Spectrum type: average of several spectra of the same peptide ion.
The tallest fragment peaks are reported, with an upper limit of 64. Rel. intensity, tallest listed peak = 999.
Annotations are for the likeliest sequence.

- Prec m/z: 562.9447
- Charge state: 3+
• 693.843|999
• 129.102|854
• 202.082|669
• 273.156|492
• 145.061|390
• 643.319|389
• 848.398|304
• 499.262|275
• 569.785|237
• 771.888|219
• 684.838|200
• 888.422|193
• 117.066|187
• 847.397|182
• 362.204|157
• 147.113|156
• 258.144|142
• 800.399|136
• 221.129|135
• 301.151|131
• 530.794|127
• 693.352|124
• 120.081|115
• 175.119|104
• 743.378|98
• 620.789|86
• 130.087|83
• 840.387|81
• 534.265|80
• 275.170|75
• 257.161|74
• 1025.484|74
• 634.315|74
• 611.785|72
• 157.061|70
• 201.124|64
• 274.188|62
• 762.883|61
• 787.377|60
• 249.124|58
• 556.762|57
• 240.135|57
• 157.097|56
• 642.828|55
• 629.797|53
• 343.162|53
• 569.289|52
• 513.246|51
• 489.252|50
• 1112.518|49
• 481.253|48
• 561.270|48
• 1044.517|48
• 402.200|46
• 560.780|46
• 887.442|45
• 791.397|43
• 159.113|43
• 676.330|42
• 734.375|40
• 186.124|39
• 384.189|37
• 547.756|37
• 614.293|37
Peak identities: 147.11 is y1+ +K, 275.17 is y2+ +Q, 362.20 is y3+ +S, 499.26 is y4+ +H, 614.29 is y5+ +D, 840.39 is y7+ +PQ[Deamidated], 534.27 is y9++ +AR, 569.79 is y10++ +A, 643.32 is y11++ +F, 693.84 is y12++ +T, 743.38 is y13++ +V, 771.89 is y14++ +G, 800.40 is y15++ +G, 145.06 is b2+ +SG, 202.08 is b3+ +G, 301.15 is b4+ +V, 402.20 is b5+ +T, 129.10 is y1-H2O+, 130.09 is y1-NH3+, 257.16 is y2-H2O+, 258.14 is y2-NH3+, 481.25 is y4-H2O+, 560.78 is y10-H2O++, 561.27 is y10-NH3++, 634.32 is y11-H2O++, 684.84 is y12-H2O++, 734.38 is y13-H2O++, 762.88 is y14-H2O++, 791.40 is y15-H2O++, 384.19 is b5-H2O+, 117.07 is a2+, 273.16 is a4+, 157.10 is internal GV, 201.12 is internal VT, 221.13 is internal TF-CO, 249.12 is internal TF, 120.08 is F immonium
Possible identities:
1. SGGVTFAARPQ[Deamidated]DHSQK, confident, 99%
Formula: C71H111N23O25
Calculated monoisotopic mass: 1685.8121 Da
Backbone bonds with an ion: 13 of 15
Species: Escherichia coli
Residues the ladder does not order: A8-R9, P10-Q11

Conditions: Sample organism: Escherichia coli. The experiment used HCD for fragmentation.